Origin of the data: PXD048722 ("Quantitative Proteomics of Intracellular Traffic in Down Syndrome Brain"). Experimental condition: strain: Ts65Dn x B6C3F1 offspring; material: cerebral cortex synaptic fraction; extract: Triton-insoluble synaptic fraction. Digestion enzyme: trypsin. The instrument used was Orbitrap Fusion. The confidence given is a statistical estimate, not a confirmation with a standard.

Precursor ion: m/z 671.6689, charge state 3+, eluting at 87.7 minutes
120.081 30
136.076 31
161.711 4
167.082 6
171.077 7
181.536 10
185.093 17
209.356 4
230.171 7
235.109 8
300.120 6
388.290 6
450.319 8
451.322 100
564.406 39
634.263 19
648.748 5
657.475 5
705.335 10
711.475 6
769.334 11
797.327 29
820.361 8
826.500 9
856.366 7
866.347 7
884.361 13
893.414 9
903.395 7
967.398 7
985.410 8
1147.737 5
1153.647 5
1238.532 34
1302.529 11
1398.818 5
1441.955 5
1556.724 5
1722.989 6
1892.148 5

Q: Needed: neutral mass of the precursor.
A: Multiplying (m/z − 1.00728) by 3 gives a neutral mass of 2011.985 Da.

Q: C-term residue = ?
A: Lysine, K.

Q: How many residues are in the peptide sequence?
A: 15 residues in total.

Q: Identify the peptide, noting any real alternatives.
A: TRDM[Oxidation]GGYSTTTDFIK[TMTpro]
Certainty: 99%

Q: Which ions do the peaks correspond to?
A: 120.081 = Imm-F, 136.076 = Imm-Y, 451.322 = y1, 564.406 = y2, 634.263 = b6, 711.475 = y3, 769.334 = a7, 797.327 = b7, 820.361 = b8-CH4SO, 826.500 = y4, 856.366 = a8, 866.347 = b8-H2O, 884.361 = b8, 967.398 = b9-H2O, 985.410 = b9, 1238.532 = b12-CH4SO, 1302.529 = b12

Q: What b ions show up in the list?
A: b6, b7, b8, b9 and b12.

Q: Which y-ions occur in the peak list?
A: y1, y2, y3 and y4.

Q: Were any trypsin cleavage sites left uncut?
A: 1, namely after R2.

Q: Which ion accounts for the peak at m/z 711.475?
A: m/z 711.475 is identified as y3, representing the last 3 residues (FIK), charge 1+.